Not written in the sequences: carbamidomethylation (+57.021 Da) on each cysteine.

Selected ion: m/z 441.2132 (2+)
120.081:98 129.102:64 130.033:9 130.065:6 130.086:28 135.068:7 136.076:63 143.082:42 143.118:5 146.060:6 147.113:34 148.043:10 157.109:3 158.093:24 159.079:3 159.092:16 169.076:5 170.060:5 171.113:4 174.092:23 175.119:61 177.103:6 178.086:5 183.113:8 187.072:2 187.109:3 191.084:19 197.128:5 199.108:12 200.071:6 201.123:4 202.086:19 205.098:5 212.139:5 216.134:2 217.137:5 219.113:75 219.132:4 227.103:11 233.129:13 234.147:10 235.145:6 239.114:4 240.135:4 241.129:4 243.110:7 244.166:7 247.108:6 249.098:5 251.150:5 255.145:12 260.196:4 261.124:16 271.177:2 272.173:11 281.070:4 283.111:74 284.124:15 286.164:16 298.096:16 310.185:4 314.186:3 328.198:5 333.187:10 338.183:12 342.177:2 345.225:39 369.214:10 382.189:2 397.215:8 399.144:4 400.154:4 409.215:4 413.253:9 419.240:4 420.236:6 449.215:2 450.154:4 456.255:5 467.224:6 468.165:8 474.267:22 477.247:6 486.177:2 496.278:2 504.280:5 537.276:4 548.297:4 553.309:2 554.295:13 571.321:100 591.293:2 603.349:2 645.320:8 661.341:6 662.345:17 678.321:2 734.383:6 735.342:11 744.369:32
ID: M[Oxidation]YPEGLR - 0.99
Modified residues: oxidation on M1 | Formula: C38H60N10O12S | Calculated monoisotopic mass: 880.4113 Da | Precursor error: +0.6 ppm | Intensity explained: 34% | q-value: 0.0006 | From protein: Lipoprotein (TDE_0803, Q73PJ6) | Location: 105-111 | Order not fixed by the main ion series: G5-L6
Identified fragments: y5 = 571.32; a2 = 283.11; imm Y = 136.08; y1 = 175.12; y3 = 345.23; y1-NH3 = 158.09; y4 = 474.27; y5++ = 286.16; PEG internal = 284.12; y5-NH3 = 554.30; b2-CH4SO = 247.11; y6 = 734.38; y4-H2O = 456.26; y3-NH3 = 328.20; p-CH4SO++ = 409.22; y1-H2O = 157.11; y5-H2O = 553.31; y2-NH3 = 271.18

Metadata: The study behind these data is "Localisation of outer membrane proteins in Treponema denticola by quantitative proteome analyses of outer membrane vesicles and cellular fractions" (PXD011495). Species: Treponema denticola ATCC 35405. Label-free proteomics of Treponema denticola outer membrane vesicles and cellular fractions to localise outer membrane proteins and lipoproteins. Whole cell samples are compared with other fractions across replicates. Sample details: strain: ATCC 35405. Proteins were cut into peptides with trypsin. Mass spectrometer: Q Exactive. Fragmentation method: HCD.